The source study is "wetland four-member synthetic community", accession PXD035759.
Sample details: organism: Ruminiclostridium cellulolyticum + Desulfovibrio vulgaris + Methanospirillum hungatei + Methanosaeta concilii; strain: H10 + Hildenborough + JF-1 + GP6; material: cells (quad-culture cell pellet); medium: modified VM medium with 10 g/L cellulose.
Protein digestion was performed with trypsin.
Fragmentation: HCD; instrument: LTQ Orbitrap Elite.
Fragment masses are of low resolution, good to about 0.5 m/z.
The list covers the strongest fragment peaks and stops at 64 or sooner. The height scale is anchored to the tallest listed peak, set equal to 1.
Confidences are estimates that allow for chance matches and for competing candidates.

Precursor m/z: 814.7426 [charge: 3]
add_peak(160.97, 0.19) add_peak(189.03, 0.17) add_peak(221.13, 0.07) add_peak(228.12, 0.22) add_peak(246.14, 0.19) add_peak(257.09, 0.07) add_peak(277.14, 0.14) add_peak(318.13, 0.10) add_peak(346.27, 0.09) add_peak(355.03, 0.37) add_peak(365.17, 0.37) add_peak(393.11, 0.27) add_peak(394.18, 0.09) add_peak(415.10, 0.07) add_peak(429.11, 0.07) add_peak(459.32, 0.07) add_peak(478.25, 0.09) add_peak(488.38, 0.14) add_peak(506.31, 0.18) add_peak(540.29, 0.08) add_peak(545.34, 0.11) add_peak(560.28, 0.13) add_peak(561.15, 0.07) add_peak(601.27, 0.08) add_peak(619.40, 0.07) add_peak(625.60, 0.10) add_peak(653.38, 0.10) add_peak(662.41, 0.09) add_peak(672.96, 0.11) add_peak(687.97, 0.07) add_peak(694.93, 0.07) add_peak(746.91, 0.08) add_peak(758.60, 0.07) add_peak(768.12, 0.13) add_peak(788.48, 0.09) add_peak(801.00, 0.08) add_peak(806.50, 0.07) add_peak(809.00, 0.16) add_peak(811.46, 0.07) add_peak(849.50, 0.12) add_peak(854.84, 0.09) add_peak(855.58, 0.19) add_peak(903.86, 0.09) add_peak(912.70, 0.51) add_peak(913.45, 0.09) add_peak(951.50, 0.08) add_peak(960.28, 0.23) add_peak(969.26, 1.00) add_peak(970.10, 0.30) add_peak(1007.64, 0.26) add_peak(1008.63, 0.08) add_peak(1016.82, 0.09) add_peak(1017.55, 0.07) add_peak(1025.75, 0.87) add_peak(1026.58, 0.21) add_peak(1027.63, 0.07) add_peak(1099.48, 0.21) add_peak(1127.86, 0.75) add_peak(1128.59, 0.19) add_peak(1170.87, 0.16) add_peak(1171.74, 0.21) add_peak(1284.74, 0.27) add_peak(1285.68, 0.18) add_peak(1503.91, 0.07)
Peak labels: 346.27 y3 +AQK; 459.32 y4 +L; 560.28 y5 +T; 849.50 y8 +STT; 1007.64 y10 +GT; 1284.74 y12 +NY; 768.12 y14^2 +HI; 811.46 y15^2 +S; 854.84 y16^2 +S; 912.70 y17^2 +D; 969.26 y18^2 +I; 1025.75 y19^2 +I; 1099.48 y20^2 +F; 1127.86 y21^2 +G; 189.03 b2 +TS; 246.14 b3 +G; 393.11 b4 +F; 506.31 b5 +I; 619.40 b6 +I; 746.91 b14^2; 257.09 y2-H2O; 228.12 b3-H2O; 488.38 b5-H2O; 601.27 b6-H2O; 788.48 b15-H2O^2; 365.17 a4; 478.25 a5; 1017.55 a10; 1170.87 y11 or y22^2; 809.00 precursor-H2O^3; 394.18 b4+i; 1008.63 y10+i; 1285.68 y12+i
Proposed peptide: TSGFIIDSSHINYGTSTTTLAQK 0.99
Modified residues: none | Elemental formula: C106H168N28O38 | Precursor error: -0.6 ppm | Share of listed intensity explained: 65% | Cleavages seen: 15 of 22 | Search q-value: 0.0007 | Organism: Ruminiclostridium cellulolyticum | Neutral mass: 2441.206 Da | Order not fixed by the main ion series: T1-S2, H10-I11, N12-Y13, S16-T18, A21-K23